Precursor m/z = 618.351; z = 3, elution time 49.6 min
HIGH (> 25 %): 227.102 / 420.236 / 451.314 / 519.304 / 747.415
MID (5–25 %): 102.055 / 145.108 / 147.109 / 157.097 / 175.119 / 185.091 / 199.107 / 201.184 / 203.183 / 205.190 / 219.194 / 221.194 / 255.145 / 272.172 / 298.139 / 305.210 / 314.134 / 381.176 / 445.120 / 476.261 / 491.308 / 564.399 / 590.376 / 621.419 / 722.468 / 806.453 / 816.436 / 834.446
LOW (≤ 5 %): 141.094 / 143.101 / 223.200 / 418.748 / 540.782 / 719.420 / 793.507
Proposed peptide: [+304.2054]-DVVESPEATGLK[+304.2054]
Confidence: secure, 99%
Modified residues: an iTRAQ 8-plex tag on the N-terminus and an iTRAQ 8-plex tag on K12 | Elemental formula: C67[13C]14H137N19[15N]2O27 | Bond coverage: 9 of 11 | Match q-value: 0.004 | Neutral mass: 1852.031 Da | Stretches of unproven order: V3-E4, P6-E7
Fragment annotation: imm E = 102.055 | int(SP-CO) = 157.097 | int(SP) = 185.091 | int(PE-CO) = 199.107 | int(PE) = 227.102 | int(PEA) = 298.139 | tag ion = 305.210 | int(ESP) = 314.134 | b1+ = 420.236 | y1+ = 451.314 | a2+ = 491.308 | b2+ = 519.304 | y2+ = 564.399 | a3+ = 590.376 | y3+ = 621.419 | a4+ = 719.420 | y4+ = 722.468 | b4+ = 747.415 | y5+ = 793.507 | a5+ = 806.453 | b5-H2O+ = 816.436 | b5+ = 834.446

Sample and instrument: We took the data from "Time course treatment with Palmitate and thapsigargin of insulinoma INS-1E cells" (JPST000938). Species: Rattus rattus. The proteins underwent trypsin digestion. Setup: LTQ Orbitrap Velos, HCD.